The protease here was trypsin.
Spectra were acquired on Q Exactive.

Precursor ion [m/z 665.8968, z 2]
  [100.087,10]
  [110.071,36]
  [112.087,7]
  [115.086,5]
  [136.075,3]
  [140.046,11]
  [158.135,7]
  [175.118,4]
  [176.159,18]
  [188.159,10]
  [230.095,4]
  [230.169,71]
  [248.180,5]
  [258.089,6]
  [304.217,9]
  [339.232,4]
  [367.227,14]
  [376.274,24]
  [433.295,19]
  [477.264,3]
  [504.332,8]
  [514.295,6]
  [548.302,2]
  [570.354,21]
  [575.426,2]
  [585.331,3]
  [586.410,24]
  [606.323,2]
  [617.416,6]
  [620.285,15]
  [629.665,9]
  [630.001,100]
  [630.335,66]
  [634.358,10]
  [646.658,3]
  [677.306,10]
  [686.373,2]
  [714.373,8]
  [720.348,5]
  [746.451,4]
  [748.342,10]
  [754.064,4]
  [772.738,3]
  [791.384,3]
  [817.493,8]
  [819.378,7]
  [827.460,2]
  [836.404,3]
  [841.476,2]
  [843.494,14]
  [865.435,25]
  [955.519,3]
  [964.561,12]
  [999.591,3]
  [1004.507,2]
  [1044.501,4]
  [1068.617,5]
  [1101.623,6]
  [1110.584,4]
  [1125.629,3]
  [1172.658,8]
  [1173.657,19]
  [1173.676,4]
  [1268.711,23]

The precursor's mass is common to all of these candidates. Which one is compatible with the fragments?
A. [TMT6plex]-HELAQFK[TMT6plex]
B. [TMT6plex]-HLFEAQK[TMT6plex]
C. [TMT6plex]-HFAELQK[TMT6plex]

Answer: C
The number of matched b and y ions is 4 for A, 6 for B and 12 for C.

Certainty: 99%
Fragment assignments: y(1) = 376.274, y(2) = 504.332, y(3) = 617.416, y(4) = 746.451, y(5) = 817.493, y(6) = 964.561, b(1) = 367.227, b(2) = 514.295, b(3) = 585.331, b(4) = 714.373, b(5) = 827.460, b(6) = 955.519, a(1) = 339.232, H immonium = 110.071, cleaved tag = 230.169